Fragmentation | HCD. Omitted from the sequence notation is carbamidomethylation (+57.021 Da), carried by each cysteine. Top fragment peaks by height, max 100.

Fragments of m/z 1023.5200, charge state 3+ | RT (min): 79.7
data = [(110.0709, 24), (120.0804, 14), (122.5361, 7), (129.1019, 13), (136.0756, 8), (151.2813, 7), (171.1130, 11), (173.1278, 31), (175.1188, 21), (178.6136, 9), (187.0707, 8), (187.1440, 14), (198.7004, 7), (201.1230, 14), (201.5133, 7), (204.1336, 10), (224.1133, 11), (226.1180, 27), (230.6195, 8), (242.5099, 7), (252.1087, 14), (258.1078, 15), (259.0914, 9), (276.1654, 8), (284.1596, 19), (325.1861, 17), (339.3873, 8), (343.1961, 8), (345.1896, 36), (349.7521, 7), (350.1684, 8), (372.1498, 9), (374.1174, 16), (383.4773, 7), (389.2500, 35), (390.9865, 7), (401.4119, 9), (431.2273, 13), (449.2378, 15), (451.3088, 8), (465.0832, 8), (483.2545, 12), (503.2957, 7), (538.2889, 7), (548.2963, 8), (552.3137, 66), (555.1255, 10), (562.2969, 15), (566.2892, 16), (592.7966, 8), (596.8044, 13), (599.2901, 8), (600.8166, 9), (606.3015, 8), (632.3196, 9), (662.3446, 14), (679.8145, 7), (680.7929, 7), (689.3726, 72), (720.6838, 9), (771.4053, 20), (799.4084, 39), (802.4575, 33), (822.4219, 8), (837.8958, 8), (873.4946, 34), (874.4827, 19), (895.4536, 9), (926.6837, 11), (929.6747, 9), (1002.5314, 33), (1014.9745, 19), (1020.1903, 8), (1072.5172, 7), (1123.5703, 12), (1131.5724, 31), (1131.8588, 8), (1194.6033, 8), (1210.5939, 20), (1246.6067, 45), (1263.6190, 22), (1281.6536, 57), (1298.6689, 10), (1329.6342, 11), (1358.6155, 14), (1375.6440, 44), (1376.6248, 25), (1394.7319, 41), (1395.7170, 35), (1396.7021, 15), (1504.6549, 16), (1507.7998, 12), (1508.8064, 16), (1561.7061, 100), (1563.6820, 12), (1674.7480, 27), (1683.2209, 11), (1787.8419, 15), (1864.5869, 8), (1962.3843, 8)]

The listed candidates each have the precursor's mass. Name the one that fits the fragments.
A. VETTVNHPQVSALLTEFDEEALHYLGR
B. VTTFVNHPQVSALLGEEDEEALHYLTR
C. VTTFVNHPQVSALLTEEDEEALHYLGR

B; VTTFVNHPQVSALLGEEDEEALHYLTR. How many b and y ions match? 4 for A, 24 for B and 12 for C.

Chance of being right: 99%
What each peak is:
immonium H: 110.0709
immonium F: 120.0804
immonium Y: 136.0756
LG internal: 171.1130
a2: 173.1278
y1: 175.1188
GE internal: 187.0707
b2: 201.1230
NH-CO internal: 224.1133
PQ internal: 226.1180
NH internal: 252.1087
EE internal: 259.0914
y2: 276.1654
b3-H2O: 284.1596
PQV internal: 325.1861
y5 2+: 345.1896
TTF internal: 350.1684
EED internal: 374.1174
y3: 389.2500
b4-H2O: 431.2273
b4: 449.2378
PQVSA internal: 483.2545
y4: 552.3137
b10 2+: 562.2969
y9 2+: 566.2892
b11-H2O 2+: 596.8044
b12-H2O 2+: 632.3196
b6: 662.3446
y11-NH3 2+: 679.8145
y5: 689.3726
b7: 799.4084
y6: 802.4575
y14 2+: 837.8958
y7: 873.4946
y8: 1002.5314
b10: 1123.5703
y9: 1131.5724
y10: 1246.6067
b12: 1281.6536
y11-NH3: 1358.6155
y11: 1375.6440
b13: 1394.7319
b14: 1507.7998
b14 M+1: 1508.8064
y13: 1561.7061